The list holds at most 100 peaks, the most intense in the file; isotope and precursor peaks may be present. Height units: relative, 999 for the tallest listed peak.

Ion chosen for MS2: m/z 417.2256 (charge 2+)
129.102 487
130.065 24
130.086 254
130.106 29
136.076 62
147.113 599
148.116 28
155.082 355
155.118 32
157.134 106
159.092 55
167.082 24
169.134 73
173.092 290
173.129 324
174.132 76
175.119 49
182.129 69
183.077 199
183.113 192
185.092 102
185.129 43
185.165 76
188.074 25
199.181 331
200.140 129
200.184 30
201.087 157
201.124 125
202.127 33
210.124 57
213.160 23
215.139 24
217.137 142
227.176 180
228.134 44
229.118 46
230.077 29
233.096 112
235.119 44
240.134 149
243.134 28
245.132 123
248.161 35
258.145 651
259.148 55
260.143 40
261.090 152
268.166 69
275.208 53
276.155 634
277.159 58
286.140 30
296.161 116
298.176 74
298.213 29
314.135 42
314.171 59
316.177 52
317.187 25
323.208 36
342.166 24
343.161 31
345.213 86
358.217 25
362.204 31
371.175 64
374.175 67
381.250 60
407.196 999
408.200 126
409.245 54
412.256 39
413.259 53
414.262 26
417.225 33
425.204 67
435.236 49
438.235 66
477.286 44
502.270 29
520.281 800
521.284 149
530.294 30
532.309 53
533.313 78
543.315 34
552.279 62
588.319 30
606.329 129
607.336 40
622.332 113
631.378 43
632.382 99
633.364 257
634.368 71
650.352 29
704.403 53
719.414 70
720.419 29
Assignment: EALLMEK, secure
PTMs: none
Molecular formula: C36H64N8O12S
Precursor error: +0.2 ppm
Backbone bonds with an ion: 6 of 6
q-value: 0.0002
Residues whose order the peaks leave open: none
Ion assignments:
129.102,y1-H2O
130.086,y1-NH3
130.106,y1-H2O iso1
147.113,y1
148.116,y1 iso1
157.134,internal AL-CO
173.092,a2
183.077,b2-H2O
185.129,internal AL
199.181,internal LL-CO
200.184,internal LL-CO iso1
201.087,b2
217.137,internal LM-CO
227.176,internal LL
233.096,internal ME-CO
245.132,internal LM
258.145,y2-H2O
259.148,y2-H2O iso1
261.090,internal ME
276.155,y2
277.159,y2 iso1
296.161,b3-H2O
298.213,internal ALL
314.171,b3
317.187,y5 2+
358.217,internal LLM
374.175,internal LME
407.196,y3
408.200,y3 iso1
409.245,b4-H2O
417.225,p 2+
502.270,y4-H2O
520.281,y4
521.284,y4 iso1
633.364,y5
634.368,y5 iso1
704.403,y6

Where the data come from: Species listed for the study: Sulfurospirillum multivorans and Sulfurospirillum cavolei NBRC 109482. Experimental condition: material: cells; extract: crude extract, short SDS gel cleanup. Digestion: trypsin. Mass spectrometer Orbitrap Fusion, fragmentation HCD.